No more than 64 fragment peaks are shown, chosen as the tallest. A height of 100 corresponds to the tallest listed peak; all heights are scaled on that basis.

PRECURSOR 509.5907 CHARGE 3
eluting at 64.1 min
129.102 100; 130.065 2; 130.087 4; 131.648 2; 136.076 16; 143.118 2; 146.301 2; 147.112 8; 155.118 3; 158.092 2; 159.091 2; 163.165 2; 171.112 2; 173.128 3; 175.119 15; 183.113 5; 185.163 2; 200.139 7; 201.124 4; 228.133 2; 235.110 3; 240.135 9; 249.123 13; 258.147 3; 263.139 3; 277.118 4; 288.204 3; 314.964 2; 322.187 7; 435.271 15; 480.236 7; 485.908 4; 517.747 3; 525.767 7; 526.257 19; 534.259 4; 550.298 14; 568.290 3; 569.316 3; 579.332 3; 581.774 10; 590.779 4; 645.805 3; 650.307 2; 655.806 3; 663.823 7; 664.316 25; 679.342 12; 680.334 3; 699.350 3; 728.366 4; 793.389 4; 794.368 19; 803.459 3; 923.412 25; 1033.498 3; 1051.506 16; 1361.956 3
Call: AKFEKEN(deam)EDLFR - near certain
Molecular formula: C68H103N17O23 | Monoisotopic mass: 1525.7413 Da | Bond coverage: 11 of 11 | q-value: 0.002 | Neutral mass: 1525.750 Da
Annotation: y1 175.119, y2 322.187, y3 435.271, y4 550.298, y5 679.342, y6 794.368, y7 923.412, y8 1051.506, y8^2 526.257, y9^2 590.779, y10^2 664.316, y11^2 728.366, y11^3 485.908, b2 200.139, y1-NH3 158.092, y8-H2O 1033.498, y8-NH3^2 517.747, y9-H2O^2 581.774, y10-NH3^2 655.806, b2-NH3 183.113, int(EK-H2O) 240.135, int(FE-CO) 249.123, int(EK) 258.147, int(FE) 277.118, int(FEKE) 534.259

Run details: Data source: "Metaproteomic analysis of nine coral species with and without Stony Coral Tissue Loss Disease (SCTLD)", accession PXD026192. The proteins underwent trypsin digestion. For these measurements the instrument was Orbitrap Fusion Lumos.